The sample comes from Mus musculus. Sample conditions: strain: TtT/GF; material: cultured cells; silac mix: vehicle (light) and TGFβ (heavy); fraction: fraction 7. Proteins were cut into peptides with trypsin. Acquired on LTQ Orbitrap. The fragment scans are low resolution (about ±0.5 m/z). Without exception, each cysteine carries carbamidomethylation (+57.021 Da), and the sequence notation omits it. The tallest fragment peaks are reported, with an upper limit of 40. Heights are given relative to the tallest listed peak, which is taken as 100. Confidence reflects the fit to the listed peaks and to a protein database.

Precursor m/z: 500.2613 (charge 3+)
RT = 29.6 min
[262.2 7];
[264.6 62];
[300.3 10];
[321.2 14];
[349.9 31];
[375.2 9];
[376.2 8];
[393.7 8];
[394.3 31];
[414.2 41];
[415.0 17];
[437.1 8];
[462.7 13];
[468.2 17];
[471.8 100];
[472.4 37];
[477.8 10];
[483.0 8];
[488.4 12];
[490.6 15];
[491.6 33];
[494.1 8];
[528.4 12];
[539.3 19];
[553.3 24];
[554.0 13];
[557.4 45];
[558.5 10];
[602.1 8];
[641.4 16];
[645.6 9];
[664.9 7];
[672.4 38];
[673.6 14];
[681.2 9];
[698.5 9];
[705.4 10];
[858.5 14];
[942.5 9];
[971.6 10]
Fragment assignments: 394.3 [y4+], 557.4 [y5+ +Y], 672.4 [y6+ +D], 858.5 [y8+ +GE], 971.6 [y9+ +L], 300.3 [b2+ +HR[Label:13C(6)]], 528.4 [b4+ +LD], 264.6 [b4++], 641.4 [b5+ +L], 321.2 [b5++], 698.5 [b6+ +G], 349.9 [b6++], 414.2 [b7++ +E], 942.5 [b8+ +D], 471.8 [b8++], 553.3 [b9++ +Y], 602.1 [b10++ +P], 645.6 [b11++ +S], 539.3 [y5-H2O+], 462.7 [b8-H2O++], 664.9 [b12-H2O++], 558.5 [y5+ isotope]
ID: HR[Label:13C(6)]LDLGEDYPSGK[Label:13C(6)]
Estimated probability: 99%
Modifications: a heavy SILAC label on R2 and a heavy SILAC label on K13 | Theoretical neutral mass: 1497.7615 Da | Bond coverage: 9 of 12 | Observed mass: 1497.762 Da | Stretches of unproven order: H1-R2, L3-D4, G12-K13